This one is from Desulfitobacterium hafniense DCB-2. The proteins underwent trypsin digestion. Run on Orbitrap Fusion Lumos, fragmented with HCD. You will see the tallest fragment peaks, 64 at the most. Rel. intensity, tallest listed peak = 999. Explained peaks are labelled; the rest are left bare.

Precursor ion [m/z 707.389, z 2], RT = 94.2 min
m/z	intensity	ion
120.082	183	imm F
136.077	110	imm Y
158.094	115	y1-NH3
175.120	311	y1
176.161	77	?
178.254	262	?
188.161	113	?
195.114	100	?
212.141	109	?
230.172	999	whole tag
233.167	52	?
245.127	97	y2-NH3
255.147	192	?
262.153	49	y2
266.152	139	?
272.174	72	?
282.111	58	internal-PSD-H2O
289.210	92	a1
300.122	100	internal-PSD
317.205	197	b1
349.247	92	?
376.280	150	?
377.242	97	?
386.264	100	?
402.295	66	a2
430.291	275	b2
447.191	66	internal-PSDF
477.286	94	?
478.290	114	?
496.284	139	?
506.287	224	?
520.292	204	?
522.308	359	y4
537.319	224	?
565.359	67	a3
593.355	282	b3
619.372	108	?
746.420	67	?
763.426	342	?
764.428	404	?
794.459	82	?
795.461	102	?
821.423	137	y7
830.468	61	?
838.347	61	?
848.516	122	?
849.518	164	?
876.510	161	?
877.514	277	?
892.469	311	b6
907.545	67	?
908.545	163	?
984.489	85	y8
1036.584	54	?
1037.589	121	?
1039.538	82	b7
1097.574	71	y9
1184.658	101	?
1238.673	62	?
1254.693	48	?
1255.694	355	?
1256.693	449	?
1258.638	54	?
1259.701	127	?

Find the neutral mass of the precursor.
1412.763 Da, found by subtracting 1.00728 from the m/z and multiplying the difference by 2.

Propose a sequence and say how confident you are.
#1 (+229.16)-SLYPSDFLSR: 99%